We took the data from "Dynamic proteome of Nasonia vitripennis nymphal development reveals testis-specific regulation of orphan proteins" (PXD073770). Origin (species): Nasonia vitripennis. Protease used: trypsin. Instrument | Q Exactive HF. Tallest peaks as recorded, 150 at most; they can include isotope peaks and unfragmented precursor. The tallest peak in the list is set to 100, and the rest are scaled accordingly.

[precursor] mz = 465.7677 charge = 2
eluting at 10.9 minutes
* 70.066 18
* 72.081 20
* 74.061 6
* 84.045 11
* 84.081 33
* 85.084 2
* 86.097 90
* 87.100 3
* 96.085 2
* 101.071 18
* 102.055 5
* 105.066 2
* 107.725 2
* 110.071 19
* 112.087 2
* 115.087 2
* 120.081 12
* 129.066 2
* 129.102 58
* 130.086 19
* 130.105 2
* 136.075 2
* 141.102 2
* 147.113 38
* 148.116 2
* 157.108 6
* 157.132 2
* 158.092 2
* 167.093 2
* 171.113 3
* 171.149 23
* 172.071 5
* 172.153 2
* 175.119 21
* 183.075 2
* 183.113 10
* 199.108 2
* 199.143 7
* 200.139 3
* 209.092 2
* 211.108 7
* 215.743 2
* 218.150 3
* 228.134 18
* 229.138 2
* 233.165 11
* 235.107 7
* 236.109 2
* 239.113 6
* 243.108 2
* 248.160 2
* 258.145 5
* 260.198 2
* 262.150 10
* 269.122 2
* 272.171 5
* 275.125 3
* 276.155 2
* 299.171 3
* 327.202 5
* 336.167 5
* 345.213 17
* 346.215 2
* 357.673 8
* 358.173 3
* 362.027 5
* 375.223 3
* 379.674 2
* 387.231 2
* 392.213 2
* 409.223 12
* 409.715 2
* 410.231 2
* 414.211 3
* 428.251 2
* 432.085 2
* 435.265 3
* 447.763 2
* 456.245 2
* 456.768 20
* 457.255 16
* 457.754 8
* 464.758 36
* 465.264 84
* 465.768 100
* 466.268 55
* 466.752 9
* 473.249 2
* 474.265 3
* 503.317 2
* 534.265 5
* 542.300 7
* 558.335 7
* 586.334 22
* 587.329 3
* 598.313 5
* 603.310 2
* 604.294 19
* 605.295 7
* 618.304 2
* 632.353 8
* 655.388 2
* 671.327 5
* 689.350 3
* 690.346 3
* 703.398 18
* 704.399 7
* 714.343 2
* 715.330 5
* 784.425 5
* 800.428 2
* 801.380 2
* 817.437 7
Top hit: LNAEKVEK
ID confidence: confident, 99%
Modified residues: none
Matched intensity: 49%
Cleavages seen: 7 of 7
Measured neutral mass: 929.521 Da
Labelled peaks: imm V (72.081), imm E-H2O (84.045), imm K-NH3 (84.081), imm K-NH3 13C (85.084), imm L/I (86.097), imm L/I 13C (87.100), imm E (102.055), y1-H2O (129.102), y1-NH3 (130.086), y1-H2O 13C (130.105), y1 (147.113), y1 13C (148.116), a2 (200.139), b2-NH3 (211.108), b2 (228.134), b2 13C (229.138), y2-H2O (258.145), y2 (276.155), b3 (299.171), y3 (375.223), y7++ (409.223), internal-AEKV (428.251), prec-NH3++ (457.255), prec-NH3++ 13C (457.754), prec++ (465.768), prec++ 13C (466.268), y4 (503.317), y6 (703.398), y6 13C (704.399), b7 (784.425), y7 (817.437)